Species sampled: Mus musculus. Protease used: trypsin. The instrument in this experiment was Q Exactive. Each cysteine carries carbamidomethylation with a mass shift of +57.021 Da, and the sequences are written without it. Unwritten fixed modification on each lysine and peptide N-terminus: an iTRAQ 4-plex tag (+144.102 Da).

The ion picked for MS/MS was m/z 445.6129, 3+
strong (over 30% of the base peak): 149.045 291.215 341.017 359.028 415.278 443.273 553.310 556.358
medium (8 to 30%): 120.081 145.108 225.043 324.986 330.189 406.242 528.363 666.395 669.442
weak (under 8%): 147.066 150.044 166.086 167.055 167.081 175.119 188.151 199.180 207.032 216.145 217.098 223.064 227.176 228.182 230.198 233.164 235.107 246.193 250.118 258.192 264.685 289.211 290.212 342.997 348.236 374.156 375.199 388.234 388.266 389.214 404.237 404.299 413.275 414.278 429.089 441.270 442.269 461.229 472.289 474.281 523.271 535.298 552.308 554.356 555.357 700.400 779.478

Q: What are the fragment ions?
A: 291.215 [y1 +K]; 406.242 [y2 +D]; 553.310 [y3 +F]; 666.395 [y4 +L]; 779.478 [y5 +I]; 216.145 [b1 +A]; 330.189 [b2 +N]; 443.273 [b3 +L]; 556.358 [b4 +I]; 669.442 [b5 +I]; 388.234 [y2-18]; 389.214 [y2-17]; 535.298 [y3-18]; 188.151 [a1]; 415.278 [a3]; 528.363 [a4]; 199.180 [int LI-28]; 227.176 [int LI]; 120.081 [Imm-F]; 145.108 [tag ion]

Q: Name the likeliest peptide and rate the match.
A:
1) ANLIILFDK [0.99]